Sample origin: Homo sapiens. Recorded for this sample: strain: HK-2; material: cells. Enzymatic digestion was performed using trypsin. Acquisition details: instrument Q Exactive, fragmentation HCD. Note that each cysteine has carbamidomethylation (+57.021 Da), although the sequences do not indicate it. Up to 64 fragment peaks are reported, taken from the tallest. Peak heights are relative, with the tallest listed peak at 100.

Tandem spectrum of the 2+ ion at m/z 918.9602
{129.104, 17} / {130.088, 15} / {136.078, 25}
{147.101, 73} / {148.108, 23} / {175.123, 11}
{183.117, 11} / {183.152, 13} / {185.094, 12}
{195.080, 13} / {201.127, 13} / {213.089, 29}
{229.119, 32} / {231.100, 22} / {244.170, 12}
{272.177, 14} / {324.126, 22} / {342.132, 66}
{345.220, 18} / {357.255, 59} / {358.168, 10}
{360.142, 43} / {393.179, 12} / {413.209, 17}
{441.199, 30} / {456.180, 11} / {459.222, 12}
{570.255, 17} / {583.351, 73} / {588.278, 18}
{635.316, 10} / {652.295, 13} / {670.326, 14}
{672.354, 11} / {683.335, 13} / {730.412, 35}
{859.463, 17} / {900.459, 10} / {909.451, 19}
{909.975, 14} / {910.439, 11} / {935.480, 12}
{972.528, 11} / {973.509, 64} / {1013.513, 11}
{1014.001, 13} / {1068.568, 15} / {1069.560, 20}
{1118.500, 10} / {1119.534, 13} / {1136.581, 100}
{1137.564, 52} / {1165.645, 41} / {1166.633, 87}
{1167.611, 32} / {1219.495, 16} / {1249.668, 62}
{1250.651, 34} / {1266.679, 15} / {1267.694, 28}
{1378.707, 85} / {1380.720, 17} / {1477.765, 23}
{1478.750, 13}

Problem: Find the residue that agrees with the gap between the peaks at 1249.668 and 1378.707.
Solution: They sit 129.039 apart, and that matches glutamate (E) (residue mass 129.043).

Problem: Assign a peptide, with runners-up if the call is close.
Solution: ETEVELYNEFPEPIK (prob. 99%)

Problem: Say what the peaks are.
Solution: 129.10 = y1-H2O, 130.09 = y1-NH3, 136.08 = Imm-Y, 201.13 = internal EV-CO, 213.09 = b2-H2O, 229.12 = internal EV, 231.10 = b2, 342.13 = b3-H2O, 357.26 = y3, 360.14 = b3, 441.20 = b4-H2O, 459.22 = b4, 570.26 = b5-H2O, 583.35 = y5, 683.34 = b6-H2O, 730.41 = y6, 859.46 = y7, 910.44 = precursor-NH3^2, 973.51 = y8, 1119.53 = y9-NH3, 1136.58 = y9, 1249.67 = y10, 1378.71 = y11, 1477.77 = y12

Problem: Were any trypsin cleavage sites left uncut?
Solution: None present.

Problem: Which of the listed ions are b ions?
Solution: b2, b3 and b4.

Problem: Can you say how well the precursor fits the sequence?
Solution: From the calculated m/z, 918.9487, an error of +12.5 ppm follows.

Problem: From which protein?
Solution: Ras-related protein Rab-7a (RAB7A, P51149), residues 177 to 191.